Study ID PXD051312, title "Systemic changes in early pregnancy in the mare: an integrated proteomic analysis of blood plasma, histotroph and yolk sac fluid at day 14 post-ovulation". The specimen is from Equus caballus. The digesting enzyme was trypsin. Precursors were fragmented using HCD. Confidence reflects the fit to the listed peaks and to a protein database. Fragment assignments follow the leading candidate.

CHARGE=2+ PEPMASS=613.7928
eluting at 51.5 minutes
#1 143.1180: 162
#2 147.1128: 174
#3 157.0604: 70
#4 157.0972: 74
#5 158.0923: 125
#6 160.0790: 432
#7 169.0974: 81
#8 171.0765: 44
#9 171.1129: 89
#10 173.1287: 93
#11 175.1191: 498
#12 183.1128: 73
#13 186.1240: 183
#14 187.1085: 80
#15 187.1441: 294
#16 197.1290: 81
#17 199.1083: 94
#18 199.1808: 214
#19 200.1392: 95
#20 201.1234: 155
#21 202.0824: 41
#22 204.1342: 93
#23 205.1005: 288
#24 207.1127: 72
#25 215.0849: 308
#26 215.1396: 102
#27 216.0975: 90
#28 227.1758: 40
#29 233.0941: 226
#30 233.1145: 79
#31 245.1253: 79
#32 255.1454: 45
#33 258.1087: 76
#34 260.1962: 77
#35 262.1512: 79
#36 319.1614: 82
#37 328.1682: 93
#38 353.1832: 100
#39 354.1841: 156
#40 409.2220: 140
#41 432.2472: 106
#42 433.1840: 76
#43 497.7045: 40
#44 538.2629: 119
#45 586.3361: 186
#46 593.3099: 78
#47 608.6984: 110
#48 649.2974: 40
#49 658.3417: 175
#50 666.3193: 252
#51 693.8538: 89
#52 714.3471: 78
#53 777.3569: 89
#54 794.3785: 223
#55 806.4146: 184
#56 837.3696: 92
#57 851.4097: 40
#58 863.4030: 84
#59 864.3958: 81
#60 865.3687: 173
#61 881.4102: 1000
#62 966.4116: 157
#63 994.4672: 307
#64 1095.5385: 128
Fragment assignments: 175.12 [y1], 262.15 [y2], 409.22 [y3], 538.26 [y4], 666.32 [y5], 794.38 [y6], 881.41 [y7], 1095.54 [y9], 233.09 [b2], 158.09 [y1-NH3], 245.13 [y2-NH3], 649.30 [y5-NH3], 777.36 [y6-NH3], 863.40 [y7-H2O], 215.08 [b2-H2O], 328.17 [b3-H2O], 205.10 [a2], 173.13 [int(IS-CO)], 183.11 [int(IS-H2O)], 187.14 [int(TI-CO)], 197.13 [int(TI-H2O)], 201.12 [int(IS)], 215.14 [int(TI)], 216.10 [int(SQ)], 258.11 [int(QE)]
Best match: MTISQQEFSR
Assignment confidence: 0.99
Modified residues: none | Monoisotopic mass: 1225.5761 Da | Intensity explained: 51% | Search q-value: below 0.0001 | Source protein: 26S proteasome non-ATPase regulatory subunit 4 (PSMD4, A0A9L0SGU5) | Organism: Equus caballus | Precursor neutral mass: 1225.571 Da